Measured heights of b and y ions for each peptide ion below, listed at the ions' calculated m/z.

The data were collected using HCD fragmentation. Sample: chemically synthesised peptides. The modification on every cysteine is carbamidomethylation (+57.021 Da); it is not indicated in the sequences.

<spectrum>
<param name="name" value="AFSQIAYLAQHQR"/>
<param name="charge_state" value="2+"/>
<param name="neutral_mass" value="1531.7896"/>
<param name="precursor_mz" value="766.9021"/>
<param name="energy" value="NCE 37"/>
<mz>175.119 219.113 303.178 306.145 434.203 440.236 458.243 568.295 639.332 752.416 915.480 986.517 1099.601 1227.659 1314.691</mz>
<int>150 430 80 70 90 140 30 120 340 330 490 1000 370 50 90</int>
<ann>"y1+" "b2+" "y2+" "b3+" "b4+" "y3+" "y7++" "y4+" "y5+" "y6+" "y7+" "y8+" "y9+" "y10+" "y11+"</ann>
</spectrum>

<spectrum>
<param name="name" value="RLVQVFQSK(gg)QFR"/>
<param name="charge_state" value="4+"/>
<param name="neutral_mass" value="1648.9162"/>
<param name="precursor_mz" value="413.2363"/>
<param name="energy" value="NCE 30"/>
<mz>175.119 249.163 270.192 322.187 346.696 369.261 390.212 450.246 454.241 497.319 527.775 577.309 596.388 692.384 743.456 779.416 907.474 1054.543</mz>
<int>260 110 730 350 30 1000 100 470 40 980 180 30 360 180 40 830 260 80</int>
<ann>"y1+" "b4++" "b2+" "y2+" "y4++" "b3+" "y5++" "y3+" "y6++" "b4+" "y7++" "y8++" "b5+" "y4+" "b6+" "y5+" "y6+" "y7+"</ann>
</spectrum>

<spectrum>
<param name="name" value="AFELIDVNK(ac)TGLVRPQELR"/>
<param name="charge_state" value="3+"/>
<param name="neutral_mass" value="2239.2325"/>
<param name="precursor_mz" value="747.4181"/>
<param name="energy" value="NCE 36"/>
<mz>175.119 219.113 288.203 348.155 461.239 534.320 584.844 642.357 669.896 726.918 776.452 833.965 890.507 947.049 1011.571 1168.680</mz>
<int>270 500 150 370 100 50 80 200 100 350 790 1000 700 410 210 20</int>
<ann>"y1+" "b2+" "y2+" "b3+" "b4+" "y9++" "y10++" "y5+" "y11++" "y12++" "y13++" "y14++" "y15++" "y16++" "y17++" "y10+"</ann>
</spectrum>